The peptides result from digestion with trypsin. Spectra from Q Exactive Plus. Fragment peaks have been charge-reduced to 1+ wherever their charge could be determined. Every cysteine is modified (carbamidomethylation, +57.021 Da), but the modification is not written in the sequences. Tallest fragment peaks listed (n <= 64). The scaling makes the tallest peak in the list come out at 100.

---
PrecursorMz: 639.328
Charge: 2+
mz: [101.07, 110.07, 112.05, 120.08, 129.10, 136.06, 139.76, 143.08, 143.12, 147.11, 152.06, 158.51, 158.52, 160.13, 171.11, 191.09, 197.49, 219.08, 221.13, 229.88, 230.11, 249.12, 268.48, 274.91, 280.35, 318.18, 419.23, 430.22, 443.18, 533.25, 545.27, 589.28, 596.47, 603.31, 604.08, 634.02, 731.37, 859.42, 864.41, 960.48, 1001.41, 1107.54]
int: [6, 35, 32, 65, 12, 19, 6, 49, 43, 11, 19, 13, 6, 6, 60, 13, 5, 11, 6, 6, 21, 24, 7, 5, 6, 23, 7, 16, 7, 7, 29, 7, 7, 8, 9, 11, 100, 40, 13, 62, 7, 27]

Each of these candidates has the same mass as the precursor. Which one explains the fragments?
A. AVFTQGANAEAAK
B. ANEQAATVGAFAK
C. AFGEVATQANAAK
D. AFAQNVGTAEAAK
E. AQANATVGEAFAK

Selected: A, AVFTQGANAEAAK. Matched b and y ions by option: 10 for A, 2 for B, 1 for C, 1 for D and 1 for E.

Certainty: 99%
Peak identities: 101.07 -> immonium Q | 120.08 -> immonium F | 129.10 -> y1-18 | 143.08 -> internal-AA | 143.12 -> a2 | 147.11 -> y1 | 171.11 -> b2 | 221.13 -> internal-FT-28 | 230.11 -> internal-TQ | 249.12 -> internal-FT | 318.18 -> b3 | 419.23 -> b4 | 430.22 -> y9^2 | 545.27 -> y11-18^2 | 603.31 -> y6 | 731.37 -> y8 | 859.42 -> y9 | 960.48 -> y10 | 1107.54 -> y11